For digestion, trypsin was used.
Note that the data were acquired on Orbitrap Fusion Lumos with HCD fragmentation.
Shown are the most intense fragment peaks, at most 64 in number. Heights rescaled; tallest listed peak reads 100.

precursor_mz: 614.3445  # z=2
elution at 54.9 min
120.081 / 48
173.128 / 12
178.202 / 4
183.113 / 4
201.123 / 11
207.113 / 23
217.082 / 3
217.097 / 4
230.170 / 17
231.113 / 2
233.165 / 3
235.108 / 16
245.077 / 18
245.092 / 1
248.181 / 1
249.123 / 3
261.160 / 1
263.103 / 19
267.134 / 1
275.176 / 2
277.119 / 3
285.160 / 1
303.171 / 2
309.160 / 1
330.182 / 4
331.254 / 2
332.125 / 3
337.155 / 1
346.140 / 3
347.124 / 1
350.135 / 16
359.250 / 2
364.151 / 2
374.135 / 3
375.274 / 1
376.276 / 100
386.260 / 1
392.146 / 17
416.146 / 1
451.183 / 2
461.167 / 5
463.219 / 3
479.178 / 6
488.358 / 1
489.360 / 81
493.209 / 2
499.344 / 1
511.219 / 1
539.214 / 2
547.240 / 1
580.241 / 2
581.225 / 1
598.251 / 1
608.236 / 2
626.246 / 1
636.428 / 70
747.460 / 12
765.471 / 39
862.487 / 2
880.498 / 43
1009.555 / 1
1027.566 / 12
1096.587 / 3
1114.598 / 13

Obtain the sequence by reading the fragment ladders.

Precursor m/z = 614.3445, charge = 2+, neutral mass = 1226.674 Da.

The y series is read from the C-terminus and starts from water plus a proton (19.018):
y1 376.276: +357.258 = K(+229.16)
y2 489.360: +113.084 = L/I
y3 636.428: +147.068 = F
y4 765.471: +129.043 = E
y5 880.498: +115.027 = D
y6 1027.566: +147.068 = F
y7 1114.598: +87.032 = S
Between the last y ion and the whole peptide (MH+): 113.08 = L/I

We read the b series from the N-terminus, starting from a proton (1.007):
b2 201.123: +200.116 = a gap that may be L/I + S, or T + V (this step gives no order)
b4 463.219: +262.096 = a gap that may be D + F, or M + M (this step gives no order)

The matched peptide is ISFDEFIK[TMT6plex], calculated mass 1226.675 Da. Telling L from I takes more than these masses.

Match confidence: very high
Ion assignments: 376.276: y1, 489.360: y2, 636.428: y3, 765.471: y4, 880.498: y5, 1027.566: y6, 1114.598: y7, 201.123: b2, 463.219: b4, 359.250: y1-NH3, 747.460: y4-H2O, 862.487: y5-H2O, 1009.555: y6-H2O, 1096.587: y7-H2O, 183.113: b2-H2O, 330.182: b3-H2O, 173.128: a2, 207.113: internal SF-CO, 217.082: internal DE-CO, 217.097: internal SF-H2O, 233.165: internal FI-CO, 235.108: internal SF, 245.077: internal DE, 249.123: internal EF-CO, 261.160: internal FI, 263.103: internal FD, 277.119: internal EF, 332.125: internal SFD-H2O, 350.135: internal SFD, 374.135: internal FDE-H2O, 392.146: internal FDE, 479.178: internal SFDE, 539.214: internal FDEF, 120.081: imm(F), 230.170: whole tag